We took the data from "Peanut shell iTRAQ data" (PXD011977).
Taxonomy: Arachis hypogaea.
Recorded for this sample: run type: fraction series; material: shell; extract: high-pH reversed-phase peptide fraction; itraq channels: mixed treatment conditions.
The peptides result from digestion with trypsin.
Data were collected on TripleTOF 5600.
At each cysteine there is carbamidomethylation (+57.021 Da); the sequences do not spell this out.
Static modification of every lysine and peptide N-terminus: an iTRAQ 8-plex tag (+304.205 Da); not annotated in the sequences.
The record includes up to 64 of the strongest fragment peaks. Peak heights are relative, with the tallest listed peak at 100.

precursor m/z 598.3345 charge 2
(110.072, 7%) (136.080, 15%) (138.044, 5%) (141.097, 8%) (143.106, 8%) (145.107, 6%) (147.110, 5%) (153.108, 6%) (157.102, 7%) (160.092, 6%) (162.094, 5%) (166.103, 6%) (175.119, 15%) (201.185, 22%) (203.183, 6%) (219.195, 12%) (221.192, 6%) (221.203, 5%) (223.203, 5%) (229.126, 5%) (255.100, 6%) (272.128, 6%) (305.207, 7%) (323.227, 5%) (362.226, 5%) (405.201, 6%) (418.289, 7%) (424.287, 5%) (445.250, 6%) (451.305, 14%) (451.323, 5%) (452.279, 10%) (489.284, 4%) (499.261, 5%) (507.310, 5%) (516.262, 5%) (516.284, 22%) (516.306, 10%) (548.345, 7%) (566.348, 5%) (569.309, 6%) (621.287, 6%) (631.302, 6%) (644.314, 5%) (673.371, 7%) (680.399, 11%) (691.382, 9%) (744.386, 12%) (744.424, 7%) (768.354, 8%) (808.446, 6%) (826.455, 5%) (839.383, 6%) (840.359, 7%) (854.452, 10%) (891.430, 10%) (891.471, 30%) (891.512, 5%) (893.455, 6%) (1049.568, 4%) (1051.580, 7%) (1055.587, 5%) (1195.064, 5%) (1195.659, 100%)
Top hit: FLDAGVNR, very high, 98%
Elemental formula: C46[13C]7H86N15[15N]O15
Theoretical neutral mass: 1194.6664 Da
Mass error: -10.0 ppm
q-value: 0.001
Neutral mass: 1194.654 Da
Order not fixed by the main ion series: L2-D3, V6-N7
Fragment matches: {"516.284": "y_5", "175.119": "y_1", "744.386": "y_7", "680.399": "b_3", "452.279": "b_1", "808.446": "b_5", "445.250": "y_4", "424.287": "a_1", "499.261": "y_5-NH3"}